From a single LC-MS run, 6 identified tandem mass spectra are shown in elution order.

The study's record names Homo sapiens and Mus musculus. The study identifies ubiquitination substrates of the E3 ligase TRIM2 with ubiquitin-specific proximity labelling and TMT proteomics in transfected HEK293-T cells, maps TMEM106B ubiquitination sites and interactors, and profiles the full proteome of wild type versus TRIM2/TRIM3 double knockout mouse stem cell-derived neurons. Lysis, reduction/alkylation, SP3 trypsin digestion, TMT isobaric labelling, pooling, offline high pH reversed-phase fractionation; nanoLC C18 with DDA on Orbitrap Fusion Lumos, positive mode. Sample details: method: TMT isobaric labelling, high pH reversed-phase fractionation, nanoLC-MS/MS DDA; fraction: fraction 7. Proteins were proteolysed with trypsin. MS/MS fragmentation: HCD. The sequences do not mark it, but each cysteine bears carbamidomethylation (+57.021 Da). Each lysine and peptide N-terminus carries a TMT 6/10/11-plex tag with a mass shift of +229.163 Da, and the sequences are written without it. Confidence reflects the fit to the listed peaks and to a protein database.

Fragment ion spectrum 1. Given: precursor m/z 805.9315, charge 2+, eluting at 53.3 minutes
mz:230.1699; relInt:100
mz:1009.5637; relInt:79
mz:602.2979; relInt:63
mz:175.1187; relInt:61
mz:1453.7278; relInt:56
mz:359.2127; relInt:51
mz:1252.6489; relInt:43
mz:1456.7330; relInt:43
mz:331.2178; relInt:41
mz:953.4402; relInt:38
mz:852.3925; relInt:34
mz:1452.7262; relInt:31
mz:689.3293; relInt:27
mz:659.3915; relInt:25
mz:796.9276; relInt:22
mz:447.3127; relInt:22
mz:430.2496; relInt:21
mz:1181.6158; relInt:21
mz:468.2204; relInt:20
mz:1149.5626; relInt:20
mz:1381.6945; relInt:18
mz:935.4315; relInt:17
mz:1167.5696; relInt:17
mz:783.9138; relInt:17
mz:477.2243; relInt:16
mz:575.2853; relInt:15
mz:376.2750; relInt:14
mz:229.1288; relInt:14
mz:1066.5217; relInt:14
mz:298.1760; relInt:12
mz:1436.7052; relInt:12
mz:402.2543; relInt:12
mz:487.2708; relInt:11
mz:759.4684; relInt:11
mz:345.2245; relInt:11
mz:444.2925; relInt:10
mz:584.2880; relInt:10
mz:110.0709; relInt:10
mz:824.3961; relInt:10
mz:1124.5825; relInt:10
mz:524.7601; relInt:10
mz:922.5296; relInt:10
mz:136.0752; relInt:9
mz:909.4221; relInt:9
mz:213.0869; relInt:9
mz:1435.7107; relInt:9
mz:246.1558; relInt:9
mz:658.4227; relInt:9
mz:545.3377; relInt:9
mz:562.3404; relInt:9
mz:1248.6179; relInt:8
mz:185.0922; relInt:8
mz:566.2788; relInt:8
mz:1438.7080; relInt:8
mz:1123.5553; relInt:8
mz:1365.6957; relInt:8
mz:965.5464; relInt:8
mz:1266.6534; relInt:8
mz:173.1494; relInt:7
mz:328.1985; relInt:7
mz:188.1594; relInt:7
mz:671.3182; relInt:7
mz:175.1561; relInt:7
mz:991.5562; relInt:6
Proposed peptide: EAGDSYTLTVVAR
Confidence: high
Fragment matches: 136.0752 [immonium Y] | 175.1187 [y1] | 229.1288 [y2-NH3] | 230.1699 [tag ion] | 246.1558 [y2] | 328.1985 [y3-NH3] | 331.2178 [a1] | 345.2245 [y3] | 359.2127 [b1] | 402.2543 [a2] | 430.2496 [b2] | 444.2925 [y4] | 487.2708 [b3] | 545.3377 [y5] | 584.2880 [b4-H2O] | 602.2979 [b4] | 658.4227 [y6] | 671.3182 [b5-H2O] | 689.3293 [b5] | 759.4684 [y7] | 796.9276 [parent-H2O^2+] | 824.3961 [a6] | 852.3925 [b6] | 922.5296 [y8] | 935.4315 [b7-H2O] | 953.4402 [b7] | 991.5562 [y9-H2O] | 1009.5637 [y9] | 1066.5217 [b8] | 1124.5825 [y10] | 1149.5626 [b9-H2O] | 1167.5696 [b9] | 1181.6158 [y11] | 1248.6179 [b10-H2O] | 1252.6489 [y12] | 1365.6957 [b11]

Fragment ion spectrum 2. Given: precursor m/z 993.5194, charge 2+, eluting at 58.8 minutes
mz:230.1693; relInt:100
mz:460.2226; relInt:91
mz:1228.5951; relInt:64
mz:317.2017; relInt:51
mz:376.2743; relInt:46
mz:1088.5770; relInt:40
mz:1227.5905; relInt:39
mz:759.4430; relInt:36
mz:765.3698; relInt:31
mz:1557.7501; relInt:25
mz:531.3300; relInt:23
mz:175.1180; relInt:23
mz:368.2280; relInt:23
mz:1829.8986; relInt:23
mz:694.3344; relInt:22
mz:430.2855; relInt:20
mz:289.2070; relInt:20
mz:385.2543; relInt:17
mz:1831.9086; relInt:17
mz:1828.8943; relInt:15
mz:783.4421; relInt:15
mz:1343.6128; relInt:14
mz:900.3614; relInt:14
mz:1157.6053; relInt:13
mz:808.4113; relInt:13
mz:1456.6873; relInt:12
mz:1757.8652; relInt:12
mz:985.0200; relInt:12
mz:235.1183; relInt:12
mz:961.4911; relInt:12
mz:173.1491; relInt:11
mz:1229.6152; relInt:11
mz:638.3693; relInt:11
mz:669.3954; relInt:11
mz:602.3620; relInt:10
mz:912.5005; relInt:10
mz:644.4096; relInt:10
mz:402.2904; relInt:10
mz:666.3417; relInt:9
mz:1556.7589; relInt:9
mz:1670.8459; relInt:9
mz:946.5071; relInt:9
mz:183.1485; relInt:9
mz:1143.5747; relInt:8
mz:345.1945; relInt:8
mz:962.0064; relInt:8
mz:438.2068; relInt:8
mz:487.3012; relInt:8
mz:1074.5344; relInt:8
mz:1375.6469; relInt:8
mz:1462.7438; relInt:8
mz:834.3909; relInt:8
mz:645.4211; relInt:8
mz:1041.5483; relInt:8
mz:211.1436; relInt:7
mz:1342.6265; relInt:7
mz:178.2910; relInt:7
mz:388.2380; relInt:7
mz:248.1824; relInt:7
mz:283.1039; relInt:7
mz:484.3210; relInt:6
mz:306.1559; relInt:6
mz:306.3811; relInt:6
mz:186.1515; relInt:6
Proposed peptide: SLTLDGEEENGQVPLR
Confidence: high
Fragment matches: 175.1180 [y1] | 230.1693 [tag ion] | 289.2070 [a1] | 317.2017 [b1] | 368.2280 [y3-NH3] | 385.2543 [y3] | 402.2904 [a2] | 430.2855 [b2] | 484.3210 [y4] | 531.3300 [b3] | 644.4096 [b4] | 669.3954 [y6] | 759.4430 [b5] | 783.4421 [y7] | 912.5005 [y8] | 985.0200 [parent-NH3^2+] | 1074.5344 [b8] | 1227.5905 [y11] | 1342.6265 [y12] | 1556.7589 [y14]

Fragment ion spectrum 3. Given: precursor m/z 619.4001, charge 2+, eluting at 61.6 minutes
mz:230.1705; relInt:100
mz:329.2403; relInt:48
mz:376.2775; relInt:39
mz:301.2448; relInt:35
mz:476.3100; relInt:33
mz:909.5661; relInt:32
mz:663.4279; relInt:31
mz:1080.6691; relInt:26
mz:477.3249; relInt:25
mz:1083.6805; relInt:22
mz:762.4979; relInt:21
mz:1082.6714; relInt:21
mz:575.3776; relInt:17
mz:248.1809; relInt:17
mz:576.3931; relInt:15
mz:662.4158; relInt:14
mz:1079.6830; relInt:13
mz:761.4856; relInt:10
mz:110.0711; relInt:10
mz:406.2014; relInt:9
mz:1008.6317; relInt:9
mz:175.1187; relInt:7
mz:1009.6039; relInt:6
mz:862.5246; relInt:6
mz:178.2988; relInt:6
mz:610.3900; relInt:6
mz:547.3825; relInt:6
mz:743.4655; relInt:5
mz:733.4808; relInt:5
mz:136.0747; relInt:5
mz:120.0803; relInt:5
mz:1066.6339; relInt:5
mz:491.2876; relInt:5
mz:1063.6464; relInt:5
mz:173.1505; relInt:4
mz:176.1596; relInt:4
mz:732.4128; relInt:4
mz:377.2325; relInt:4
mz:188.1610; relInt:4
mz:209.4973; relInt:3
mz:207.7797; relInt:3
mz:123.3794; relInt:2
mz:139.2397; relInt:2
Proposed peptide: VFVSVTK
Confidence: high
Fragment matches: 120.0803 [immonium F] | 230.1705 [tag ion] | 301.2448 [a1] | 329.2403 [b1] | 376.2775 [y1] | 476.3100 [b2] | 477.3249 [y2] | 547.3825 [a3] | 575.3776 [b3] | 576.3931 [y3] | 610.3900 [parent-H2O^2+] | 662.4158 [b4] | 663.4279 [y4] | 733.4808 [a5] | 743.4655 [b5-H2O] | 761.4856 [b5] | 762.4979 [y5] | 862.5246 [b6] | 909.5661 [y6]

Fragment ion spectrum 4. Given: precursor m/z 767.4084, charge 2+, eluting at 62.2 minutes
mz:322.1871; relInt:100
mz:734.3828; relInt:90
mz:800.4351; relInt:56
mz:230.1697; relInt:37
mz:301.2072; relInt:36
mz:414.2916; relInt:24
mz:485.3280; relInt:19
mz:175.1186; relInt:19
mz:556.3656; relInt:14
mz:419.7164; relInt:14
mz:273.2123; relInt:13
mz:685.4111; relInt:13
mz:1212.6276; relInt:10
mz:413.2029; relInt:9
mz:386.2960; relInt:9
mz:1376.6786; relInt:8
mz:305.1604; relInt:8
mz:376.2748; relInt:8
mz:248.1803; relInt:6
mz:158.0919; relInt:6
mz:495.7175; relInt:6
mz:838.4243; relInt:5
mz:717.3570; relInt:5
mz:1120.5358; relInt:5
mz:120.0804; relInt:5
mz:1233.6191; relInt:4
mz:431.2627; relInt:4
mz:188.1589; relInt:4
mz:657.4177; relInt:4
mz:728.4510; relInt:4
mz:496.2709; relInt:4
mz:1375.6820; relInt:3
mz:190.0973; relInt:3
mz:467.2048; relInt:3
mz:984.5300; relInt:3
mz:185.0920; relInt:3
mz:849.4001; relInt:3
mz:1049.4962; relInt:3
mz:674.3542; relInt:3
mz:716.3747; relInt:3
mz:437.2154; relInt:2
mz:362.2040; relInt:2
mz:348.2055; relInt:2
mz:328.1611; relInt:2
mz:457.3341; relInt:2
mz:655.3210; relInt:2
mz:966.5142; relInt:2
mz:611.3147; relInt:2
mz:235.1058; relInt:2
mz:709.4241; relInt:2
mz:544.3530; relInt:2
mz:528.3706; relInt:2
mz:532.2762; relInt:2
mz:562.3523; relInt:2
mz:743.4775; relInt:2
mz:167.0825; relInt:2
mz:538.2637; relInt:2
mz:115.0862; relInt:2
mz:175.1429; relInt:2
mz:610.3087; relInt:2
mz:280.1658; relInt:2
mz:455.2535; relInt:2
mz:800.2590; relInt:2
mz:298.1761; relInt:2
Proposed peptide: AIAAEDPSLDFR
Confidence: high
Fragment matches: 120.0804 [immonium F] | 158.0919 [y1-NH3] | 167.0825 [int PS-H2O] | 175.1186 [y1] | 185.0920 [int PS] | 230.1697 [tag ion] | 273.2123 [a1] | 280.1658 [int PSL-H2O] | 298.1761 [int PSL] | 301.2072 [b1] | 305.1604 [y2-NH3] | 322.1871 [y2] | 386.2960 [a2] | 413.2029 [int DPSL] | 414.2916 [b2] | 437.2154 [y3] | 457.3341 [a3] | 485.3280 [b3] | 528.3706 [a4] | 556.3656 [b4] | 657.4177 [a5] | 685.4111 [b5] | 716.3747 [y6-H2O] | 717.3570 [y6-NH3] | 734.3828 [y6] | 800.4351 [b6] | 849.4001 [y7] | 966.5142 [b8-H2O] | 984.5300 [b8] | 1049.4962 [y9] | 1120.5358 [y10] | 1212.6276 [b10] | 1233.6191 [y11]

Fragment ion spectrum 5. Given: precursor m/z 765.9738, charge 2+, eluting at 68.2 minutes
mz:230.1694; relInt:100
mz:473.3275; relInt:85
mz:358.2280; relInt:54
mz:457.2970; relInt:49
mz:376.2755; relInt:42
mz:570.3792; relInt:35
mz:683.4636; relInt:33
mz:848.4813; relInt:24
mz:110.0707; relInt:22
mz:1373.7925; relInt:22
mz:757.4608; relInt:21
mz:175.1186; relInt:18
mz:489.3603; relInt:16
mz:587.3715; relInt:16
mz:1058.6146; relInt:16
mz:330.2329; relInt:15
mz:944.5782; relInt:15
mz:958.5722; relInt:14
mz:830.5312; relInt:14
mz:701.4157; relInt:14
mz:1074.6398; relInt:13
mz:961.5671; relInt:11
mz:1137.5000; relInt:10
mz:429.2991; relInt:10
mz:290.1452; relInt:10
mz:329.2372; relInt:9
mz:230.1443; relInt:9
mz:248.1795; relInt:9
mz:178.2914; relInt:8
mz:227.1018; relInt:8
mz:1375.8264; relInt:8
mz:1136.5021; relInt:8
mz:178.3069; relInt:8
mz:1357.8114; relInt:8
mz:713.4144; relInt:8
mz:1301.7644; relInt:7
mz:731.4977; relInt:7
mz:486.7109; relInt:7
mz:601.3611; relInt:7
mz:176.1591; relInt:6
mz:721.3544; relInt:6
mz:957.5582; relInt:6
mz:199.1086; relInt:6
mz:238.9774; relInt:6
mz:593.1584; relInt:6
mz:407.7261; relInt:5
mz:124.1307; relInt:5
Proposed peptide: QVLLFNNPK
Confidence: high
Fragment matches: 230.1694 [tag ion] | 330.2329 [a1] | 358.2280 [b1] | 376.2755 [y1] | 429.2991 [a2] | 457.2970 [b2] | 473.3275 [y2] | 570.3792 [b3] | 587.3715 [y3] | 683.4636 [b4] | 701.4157 [y4] | 757.4608 [parent-NH3^2+] | 830.5312 [b5] | 848.4813 [y5] | 944.5782 [b6] | 961.5671 [y6] | 1058.6146 [b7] | 1074.6398 [y7]

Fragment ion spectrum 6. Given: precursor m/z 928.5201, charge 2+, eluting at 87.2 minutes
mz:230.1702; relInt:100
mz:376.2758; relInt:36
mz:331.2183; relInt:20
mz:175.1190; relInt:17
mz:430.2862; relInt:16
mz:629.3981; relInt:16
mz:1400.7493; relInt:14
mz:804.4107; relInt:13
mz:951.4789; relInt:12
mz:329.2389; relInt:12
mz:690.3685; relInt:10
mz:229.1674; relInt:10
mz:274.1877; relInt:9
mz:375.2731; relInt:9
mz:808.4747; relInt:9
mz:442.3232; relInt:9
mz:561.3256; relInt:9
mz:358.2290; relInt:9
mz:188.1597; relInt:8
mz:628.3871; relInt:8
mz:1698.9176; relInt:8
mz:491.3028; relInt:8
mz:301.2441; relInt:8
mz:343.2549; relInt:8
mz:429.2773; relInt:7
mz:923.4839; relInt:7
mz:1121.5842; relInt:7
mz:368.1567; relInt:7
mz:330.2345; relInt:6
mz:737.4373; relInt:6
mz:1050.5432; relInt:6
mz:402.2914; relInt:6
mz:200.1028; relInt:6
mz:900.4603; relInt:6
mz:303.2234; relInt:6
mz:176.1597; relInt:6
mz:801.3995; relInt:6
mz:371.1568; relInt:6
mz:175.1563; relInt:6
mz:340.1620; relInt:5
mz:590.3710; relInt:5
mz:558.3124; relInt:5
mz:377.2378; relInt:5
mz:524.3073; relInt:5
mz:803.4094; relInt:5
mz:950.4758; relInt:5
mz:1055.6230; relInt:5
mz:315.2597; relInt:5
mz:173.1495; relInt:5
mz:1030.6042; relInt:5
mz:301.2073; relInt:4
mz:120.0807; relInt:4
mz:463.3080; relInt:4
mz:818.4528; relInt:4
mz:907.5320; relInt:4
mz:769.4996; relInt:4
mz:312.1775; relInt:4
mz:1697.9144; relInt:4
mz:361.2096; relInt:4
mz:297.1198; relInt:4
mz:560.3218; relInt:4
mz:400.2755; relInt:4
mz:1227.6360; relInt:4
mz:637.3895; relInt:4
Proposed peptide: QAEENVVIDILEVR
Confidence: fairly high
Fragment matches: 175.1190 [y1] | 230.1702 [tag ion] | 274.1877 [y2] | 330.2345 [a1] | 358.2290 [b1] | 558.3124 [b3] | 629.3981 [y5] | 801.3995 [b5] | 900.4603 [b6] | 1227.6360 [b9]
Likely interfering peptide: TVMENFVAFVDK, charge 2, m/z 929.51; its peaks: 376.2758 [y1] | 430.2862 [b2] | 491.3028 [y2] | 561.3256 [b3] | 590.3710 [y3] | 690.3685 [b4] | 737.4373 [y4] | 804.4107 [b5] | 808.4747 [y5] | 951.4789 [b6] | 1050.5432 [b7] | 1121.5842 [b8]